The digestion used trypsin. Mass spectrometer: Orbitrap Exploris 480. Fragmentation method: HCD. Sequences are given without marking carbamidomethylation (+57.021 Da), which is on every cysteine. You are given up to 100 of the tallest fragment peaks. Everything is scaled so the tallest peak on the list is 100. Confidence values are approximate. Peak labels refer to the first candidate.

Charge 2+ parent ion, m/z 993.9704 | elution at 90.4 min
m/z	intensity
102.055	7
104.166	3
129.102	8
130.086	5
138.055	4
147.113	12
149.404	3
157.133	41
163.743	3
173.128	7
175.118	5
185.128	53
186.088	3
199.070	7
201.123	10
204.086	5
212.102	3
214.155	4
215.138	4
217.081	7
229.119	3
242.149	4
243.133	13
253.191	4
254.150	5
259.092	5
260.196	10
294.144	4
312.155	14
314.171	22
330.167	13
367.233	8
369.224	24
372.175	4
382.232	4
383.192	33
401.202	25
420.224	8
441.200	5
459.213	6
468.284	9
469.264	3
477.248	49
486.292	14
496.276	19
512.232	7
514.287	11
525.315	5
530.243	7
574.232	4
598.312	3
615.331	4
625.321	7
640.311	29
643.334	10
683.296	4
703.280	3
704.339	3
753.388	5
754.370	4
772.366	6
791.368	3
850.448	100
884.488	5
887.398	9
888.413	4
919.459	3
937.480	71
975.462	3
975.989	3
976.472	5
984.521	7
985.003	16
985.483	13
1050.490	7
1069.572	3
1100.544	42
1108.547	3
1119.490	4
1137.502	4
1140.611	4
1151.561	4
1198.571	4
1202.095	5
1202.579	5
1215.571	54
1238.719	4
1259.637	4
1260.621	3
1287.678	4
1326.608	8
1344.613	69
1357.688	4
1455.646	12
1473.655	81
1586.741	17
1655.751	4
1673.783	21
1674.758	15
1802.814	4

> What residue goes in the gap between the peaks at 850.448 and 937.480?
That is a gap of 87.032, so it matches serine (S) (residue mass 87.032).

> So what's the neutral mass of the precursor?
From (m/z − 1.00728) × 2 we get 1985.926 Da.

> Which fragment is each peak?
147.11 y1 +K, 260.20 y2 +L, 420.22 y3 +C, 477.25 y4 +G, 640.31 y5 +Y, 850.45 y7 +PL, 937.48 y8 +S, 1100.54 y9 +Y, 1215.57 y10 +D, 1344.61 y11 +E, 1473.66 y12 +E, 1586.74 y13 +L, 1673.78 y14 +S, 1802.81 y15 +E, 185.13 b2 +AL, 314.17 b3 +E, 401.20 b4 +S, 514.29 b5 +L, 643.33 b6 +E, 772.37 b7 +E, 887.40 b8 +D, 1137.50 b10 +YS, 129.10 y1-H2O, 130.09 y1-NH3, 1326.61 y11-H2O, 1455.65 y12-H2O, 1655.75 y14-H2O, 383.19 b4-H2O, 496.28 b5-H2O, 625.32 b6-H2O, 1119.49 b10-H2O, 157.13 a2, 486.29 a5, 615.33 a6, 173.13 int SL-CO, 199.07 int ES-H2O, 201.12 int SL, 215.14 int LE-CO, 217.08 int ES, 243.13 int LE, 259.09 int EE, 312.16 int LES-H2O, 330.17 int LES, 372.18 int LEE, 704.34 int PLYGCL, 102.06 Imm-E

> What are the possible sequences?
{"ALESLEEDYSPLYGCLK": "almost certain, 99%"}